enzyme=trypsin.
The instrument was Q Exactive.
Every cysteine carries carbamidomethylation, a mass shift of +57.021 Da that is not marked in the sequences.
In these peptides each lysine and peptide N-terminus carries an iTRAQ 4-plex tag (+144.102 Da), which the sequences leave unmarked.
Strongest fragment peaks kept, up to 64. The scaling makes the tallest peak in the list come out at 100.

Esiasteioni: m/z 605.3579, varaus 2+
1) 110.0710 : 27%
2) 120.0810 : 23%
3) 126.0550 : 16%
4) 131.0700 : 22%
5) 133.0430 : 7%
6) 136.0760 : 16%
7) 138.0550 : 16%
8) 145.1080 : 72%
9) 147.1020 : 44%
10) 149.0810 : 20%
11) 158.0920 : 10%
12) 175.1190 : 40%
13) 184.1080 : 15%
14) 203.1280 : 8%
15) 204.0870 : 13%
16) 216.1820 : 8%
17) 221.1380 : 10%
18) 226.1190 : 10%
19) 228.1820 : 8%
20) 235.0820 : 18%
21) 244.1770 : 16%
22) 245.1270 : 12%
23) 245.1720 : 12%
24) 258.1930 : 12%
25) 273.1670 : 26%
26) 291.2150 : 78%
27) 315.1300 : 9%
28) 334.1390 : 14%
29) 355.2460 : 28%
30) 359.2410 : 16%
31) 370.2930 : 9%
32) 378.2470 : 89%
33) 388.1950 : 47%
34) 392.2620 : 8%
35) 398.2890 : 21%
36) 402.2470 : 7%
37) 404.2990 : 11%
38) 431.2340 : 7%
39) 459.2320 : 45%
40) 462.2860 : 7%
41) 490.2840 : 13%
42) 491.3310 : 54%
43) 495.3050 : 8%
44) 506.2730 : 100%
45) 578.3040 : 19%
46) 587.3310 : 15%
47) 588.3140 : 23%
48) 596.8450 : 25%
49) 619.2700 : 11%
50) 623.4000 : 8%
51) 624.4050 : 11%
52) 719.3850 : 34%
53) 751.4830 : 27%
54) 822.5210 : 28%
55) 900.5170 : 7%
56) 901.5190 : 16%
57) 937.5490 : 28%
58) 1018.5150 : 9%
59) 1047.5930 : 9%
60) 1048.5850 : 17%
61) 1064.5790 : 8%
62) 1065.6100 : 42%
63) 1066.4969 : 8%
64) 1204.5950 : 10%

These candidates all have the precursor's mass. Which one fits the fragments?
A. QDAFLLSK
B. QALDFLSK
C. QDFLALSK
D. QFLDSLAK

A, namely QDAFLLSK. Matches among the b and y ions: 10 for A, 6 for B, 8 for C and 3 for D.

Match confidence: 99%
Peak annotations:
291.2150: y1
378.2470: y2
491.3310: y3
751.4830: y5
822.5210: y6
937.5490: y7
273.1670: b1
388.1950: b2
459.2320: b3
719.3850: b5
245.1720: a1
431.2340: a3
596.8450: parent-NH3++
334.1390: internal-DAF
120.0810: F immonium
145.1080: tag ion